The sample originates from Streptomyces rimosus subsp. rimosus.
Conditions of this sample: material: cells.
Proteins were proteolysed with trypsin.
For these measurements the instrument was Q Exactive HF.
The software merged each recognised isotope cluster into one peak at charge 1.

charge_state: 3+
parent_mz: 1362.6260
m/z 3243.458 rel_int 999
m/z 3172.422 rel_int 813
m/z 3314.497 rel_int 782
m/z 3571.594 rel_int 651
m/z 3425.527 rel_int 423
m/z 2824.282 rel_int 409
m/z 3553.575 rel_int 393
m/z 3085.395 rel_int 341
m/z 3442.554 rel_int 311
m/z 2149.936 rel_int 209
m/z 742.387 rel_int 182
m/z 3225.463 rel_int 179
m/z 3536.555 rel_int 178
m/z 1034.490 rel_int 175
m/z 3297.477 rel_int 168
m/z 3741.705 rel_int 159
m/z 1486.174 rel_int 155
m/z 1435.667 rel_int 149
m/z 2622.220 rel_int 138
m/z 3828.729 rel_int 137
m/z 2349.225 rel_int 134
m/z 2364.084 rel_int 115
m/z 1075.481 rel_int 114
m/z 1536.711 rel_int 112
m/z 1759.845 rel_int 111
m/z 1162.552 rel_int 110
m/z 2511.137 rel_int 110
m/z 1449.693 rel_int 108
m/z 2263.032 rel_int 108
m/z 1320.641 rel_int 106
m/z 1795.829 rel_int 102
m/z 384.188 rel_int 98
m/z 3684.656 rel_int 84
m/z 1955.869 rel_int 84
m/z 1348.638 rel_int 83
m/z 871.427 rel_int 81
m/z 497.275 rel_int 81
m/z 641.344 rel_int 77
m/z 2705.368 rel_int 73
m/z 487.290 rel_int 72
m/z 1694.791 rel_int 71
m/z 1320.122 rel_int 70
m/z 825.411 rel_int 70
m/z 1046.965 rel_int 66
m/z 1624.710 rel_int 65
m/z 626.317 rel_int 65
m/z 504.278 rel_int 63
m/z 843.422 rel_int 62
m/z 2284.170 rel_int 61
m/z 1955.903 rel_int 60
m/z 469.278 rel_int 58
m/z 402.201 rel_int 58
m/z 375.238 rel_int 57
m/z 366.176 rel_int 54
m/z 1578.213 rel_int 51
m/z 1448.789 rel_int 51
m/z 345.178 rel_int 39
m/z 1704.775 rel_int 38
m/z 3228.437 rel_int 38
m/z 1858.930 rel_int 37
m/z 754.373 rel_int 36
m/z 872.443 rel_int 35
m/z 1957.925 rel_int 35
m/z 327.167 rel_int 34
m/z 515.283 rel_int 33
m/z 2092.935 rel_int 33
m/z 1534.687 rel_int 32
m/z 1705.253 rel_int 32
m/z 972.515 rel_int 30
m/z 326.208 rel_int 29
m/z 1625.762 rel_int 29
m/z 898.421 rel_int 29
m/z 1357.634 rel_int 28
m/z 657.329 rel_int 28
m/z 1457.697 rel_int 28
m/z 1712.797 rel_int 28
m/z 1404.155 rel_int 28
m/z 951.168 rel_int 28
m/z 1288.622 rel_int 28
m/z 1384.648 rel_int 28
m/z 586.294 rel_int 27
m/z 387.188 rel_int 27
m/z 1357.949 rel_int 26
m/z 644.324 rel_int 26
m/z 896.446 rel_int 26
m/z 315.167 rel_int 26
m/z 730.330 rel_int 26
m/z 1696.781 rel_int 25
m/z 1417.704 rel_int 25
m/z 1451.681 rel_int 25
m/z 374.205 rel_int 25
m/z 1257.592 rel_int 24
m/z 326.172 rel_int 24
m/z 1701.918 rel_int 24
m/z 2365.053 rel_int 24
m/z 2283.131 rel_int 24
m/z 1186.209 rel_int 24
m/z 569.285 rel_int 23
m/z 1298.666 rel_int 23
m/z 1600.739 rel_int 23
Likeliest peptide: GSISGIEQAASNFGQQFTLGHC[Carbamidomethyl]TASTSWQYETHEVTR (99%)
Matched intensity: 83%
Protein's organism: Streptomyces rimosus
Observed mass: 4084.856 Da
Fragment matches: {"y3": 375.238, "y4": 504.278, "y5": 641.344, "y6": 742.387, "y7": 871.427, "y8": 1034.490, "y9": 1162.552, "y10": 1348.638, "y11": 1435.667, "y12": 1536.711, "y14": 1694.791, "y15": 1795.829, "y15^2": 898.421, "y16": 1955.869, "y17": 2092.935, "y17^2": 1046.965, "y18": 2149.936, "y18^2": 1075.481, "y19": 2263.032, "y20": 2364.084, "y21": 2511.137, "y22^2": 1320.122, "y24": 2824.282, "y25^2": 1486.174, "y26": 3085.395, "y27": 3172.422, "y28": 3243.458, "y29": 3314.497, "y30": 3442.554, "y31": 3571.594, "y32": 3684.656, "y33": 3741.705, "y34": 3828.729, "b4": 345.178, "b5": 402.201, "b6": 515.283, "b7": 644.324, "b9": 843.422, "y26-NH3^2": 1534.687, "y27-NH3^2": 1578.213, "y28-H2O": 3225.463, "y29-NH3": 3297.477, "y30-NH3": 3425.527, "y30-H2O^2": 1712.797, "y31-H2O": 3553.575, "b4-H2O": 327.167, "b5-H2O": 384.188, "b6-H2O": 497.275, "b7-H2O": 626.317, "b8-H2O": 754.373, "b9-H2O": 825.411, "b10-H2O": 896.446, "a5": 374.205, "a6": 487.290, "int. HEV": 366.176, "int. SGIE": 387.188, "y7 M+1": 872.443, "y22^2 M+1": 1320.641, "y20 M+1": 2365.053}